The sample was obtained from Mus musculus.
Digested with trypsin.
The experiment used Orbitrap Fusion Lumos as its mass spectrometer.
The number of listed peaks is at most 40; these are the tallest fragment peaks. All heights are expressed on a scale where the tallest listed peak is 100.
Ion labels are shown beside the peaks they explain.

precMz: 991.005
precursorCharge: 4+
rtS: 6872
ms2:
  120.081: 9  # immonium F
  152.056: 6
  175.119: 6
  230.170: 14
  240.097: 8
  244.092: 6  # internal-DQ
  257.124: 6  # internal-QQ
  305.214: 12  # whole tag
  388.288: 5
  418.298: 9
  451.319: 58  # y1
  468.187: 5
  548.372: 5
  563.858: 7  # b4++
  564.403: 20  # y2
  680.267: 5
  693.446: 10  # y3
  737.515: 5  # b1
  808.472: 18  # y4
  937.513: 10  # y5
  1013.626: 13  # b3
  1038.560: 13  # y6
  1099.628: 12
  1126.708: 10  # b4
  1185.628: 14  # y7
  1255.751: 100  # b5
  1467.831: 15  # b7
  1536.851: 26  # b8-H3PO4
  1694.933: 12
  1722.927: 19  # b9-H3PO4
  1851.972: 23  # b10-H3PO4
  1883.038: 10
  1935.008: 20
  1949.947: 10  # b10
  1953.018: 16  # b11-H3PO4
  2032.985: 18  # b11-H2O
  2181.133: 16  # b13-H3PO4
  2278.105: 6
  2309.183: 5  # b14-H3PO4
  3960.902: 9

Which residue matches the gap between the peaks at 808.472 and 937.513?
That is a gap of 129.041, so it matches glutamate (E) (residue mass 129.043).

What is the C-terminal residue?
Lysine, K.

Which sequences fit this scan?
(tmtpro)-K(tmtpro)EFLEPDS(ph)WETLDQQQLFTEDELK(tmtpro), 0.99

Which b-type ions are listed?
b1, b3, b4, b5, b7 and b10.

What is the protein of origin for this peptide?
Nucleobindin-2 (Nucb2, P81117), residues 325 to 348.